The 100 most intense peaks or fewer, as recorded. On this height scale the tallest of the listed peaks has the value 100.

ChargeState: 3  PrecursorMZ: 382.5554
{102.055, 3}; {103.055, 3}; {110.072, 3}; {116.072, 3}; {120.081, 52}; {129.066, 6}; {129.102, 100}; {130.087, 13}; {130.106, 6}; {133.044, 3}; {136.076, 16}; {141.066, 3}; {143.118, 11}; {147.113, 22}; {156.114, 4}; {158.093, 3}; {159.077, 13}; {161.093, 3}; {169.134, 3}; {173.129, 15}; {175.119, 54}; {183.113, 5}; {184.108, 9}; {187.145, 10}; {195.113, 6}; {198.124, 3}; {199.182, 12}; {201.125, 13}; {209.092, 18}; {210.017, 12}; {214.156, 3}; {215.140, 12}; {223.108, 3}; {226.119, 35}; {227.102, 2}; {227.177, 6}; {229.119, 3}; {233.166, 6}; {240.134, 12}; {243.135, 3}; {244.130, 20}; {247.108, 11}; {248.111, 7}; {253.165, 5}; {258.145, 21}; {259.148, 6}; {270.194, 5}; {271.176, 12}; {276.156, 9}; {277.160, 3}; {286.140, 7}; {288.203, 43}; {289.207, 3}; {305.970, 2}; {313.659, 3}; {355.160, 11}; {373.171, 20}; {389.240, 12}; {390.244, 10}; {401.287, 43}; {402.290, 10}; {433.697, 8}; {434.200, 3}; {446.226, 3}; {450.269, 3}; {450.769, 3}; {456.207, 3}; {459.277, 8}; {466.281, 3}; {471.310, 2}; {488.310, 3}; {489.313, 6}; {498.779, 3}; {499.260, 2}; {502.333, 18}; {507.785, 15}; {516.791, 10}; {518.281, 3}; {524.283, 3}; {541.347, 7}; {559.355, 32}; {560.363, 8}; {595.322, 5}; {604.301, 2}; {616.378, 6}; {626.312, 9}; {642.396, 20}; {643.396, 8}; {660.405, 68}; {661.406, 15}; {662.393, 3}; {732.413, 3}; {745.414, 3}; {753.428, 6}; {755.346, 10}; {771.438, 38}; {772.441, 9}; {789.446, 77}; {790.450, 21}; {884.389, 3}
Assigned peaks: y_1 +R 175.12; y_2 +I 288.20; y_3 +L 401.29; y_4 +T 502.33; y_5 +G 559.36; y_6 +T 660.41; y_7 +E 789.45; y_8^2 +K 459.28; y_9^2 +N[+0.9840] 516.79; b_2 +IN[+0.9840] 229.12; y_1-NH3 158.09; y_2-H2O 270.19; y_2-NH3 271.18; y_5-H2O 541.35; y_6-H2O 642.40; y_7-H2O 771.44; y_8-H2O^2 450.27; y_9-H2O^2 507.79; b_6-H2O 626.31; b_6-H2O^2 313.66; a_2 201.13; internal TG-H2O 141.07; internal TG 159.08; internal TL-CO 187.15; internal LI-CO 199.18; internal TL 215.14; internal LI 227.18; internal KE-H2O 240.13; internal N[+0.9840]K 244.13; internal KE 258.15; internal N[+0.9840]KE-H2O 355.16; internal N[+0.9840]KE 373.17; immonium E 102.06; internal KE+i 259.15; y_2+i 289.21; y_3+i 402.29; y_8-H2O^2+i 450.77; y_5+i 560.36; y_6-H2O+i 643.40; y_6+i 661.41; y_7-H2O+i 772.44; y_7+i 790.45
Proposed peptides: {"IN[+0.9840]KETGTLIR": "99%"}
Molecular formula: C49H88N14O17 | Precursor mass error: -0.7 ppm | Backbone bonds with an ion: 9 of 9 | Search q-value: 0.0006 | Precursor neutral mass: 1144.644 Da | Order not fixed by the main ion series: none

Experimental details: Biological source: Clostridioides difficile 630. Spore protein pellets in 8 M urea/100 mM NH4HCO3, sonicated, reduced (TCEP), alkylated (iodoacetamide), digested with Lys-C then trypsin, C18 desalted; nLC-1000 coupled to Q Exactive HF, DDA. Experimental condition: strain: 630; material: spores; extract: total spore proteins, urea 8 M. The peptides result from digestion with trypsin. Instrument = Q Exactive HF; fragmentation = HCD.